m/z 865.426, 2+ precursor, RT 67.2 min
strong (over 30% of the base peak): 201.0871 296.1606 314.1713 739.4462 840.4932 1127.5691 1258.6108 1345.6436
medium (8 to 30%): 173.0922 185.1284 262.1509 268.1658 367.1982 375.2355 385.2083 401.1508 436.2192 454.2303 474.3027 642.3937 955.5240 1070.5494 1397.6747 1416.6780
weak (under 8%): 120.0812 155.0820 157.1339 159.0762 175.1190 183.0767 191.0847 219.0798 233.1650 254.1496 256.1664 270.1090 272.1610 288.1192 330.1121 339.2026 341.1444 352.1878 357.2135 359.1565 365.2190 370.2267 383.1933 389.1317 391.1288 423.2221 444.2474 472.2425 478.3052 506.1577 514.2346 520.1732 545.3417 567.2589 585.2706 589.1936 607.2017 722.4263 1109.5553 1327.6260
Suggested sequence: EALASMGDDTPPAVLSR, almost certain
Modified residues: none
Elemental formula: C72H120N20O27S
Explained intensity: 87%
Source protein: Glutamate synthase [NADPH] large chain (Pden_0488, A1AZA6)
Taxon: Paracoccus denitrificans
Labelled peaks: 157.1339 (int AL-CO), 159.0762 (int AS), 173.0922 (a2), 175.1190 (y1), 183.0767 (b2-H2O), 185.1284 (int AL), 191.0847 (int SM-CO), 201.0871 (b2), 219.0798 (int SM), 254.1496 (int LAS-H2O), 256.1664 (int ALA), 262.1509 (y2), 268.1658 (int PAV), 272.1610 (int LAS), 296.1606 (b3-H2O), 314.1713 (b3), 357.2135 (a4), 365.2190 (int PPAV), 367.1982 (b4-H2O), 375.2355 (y3), 385.2083 (b4), 389.1317 (int GDDT), 391.1288 (int SMGD), 444.2474 (a5), 454.2303 (b5-H2O), 472.2425 (b5), 474.3027 (y4), 478.3052 (int PPAVL), 545.3417 (y5), 585.2706 (b6-H2O), 642.3937 (y6), 722.4263 (y7-NH3), 739.4462 (y7), 840.4932 (y8), 955.5240 (y9), 1070.5494 (y10), 1109.5553 (y11-H2O), 1127.5691 (y11), 1258.6108 (y12), 1327.6260 (y13-H2O), 1345.6436 (y13), 1416.6780 (y14)

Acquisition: Sample organism: Paracoccus denitrificans PD1222. Experimental condition: strain: PD1222; material: cells; time: mid-exponential phase; extract: SDS lysate, tryptic peptides (SP3). Digestion enzyme: trypsin. Recorded on Q Exactive.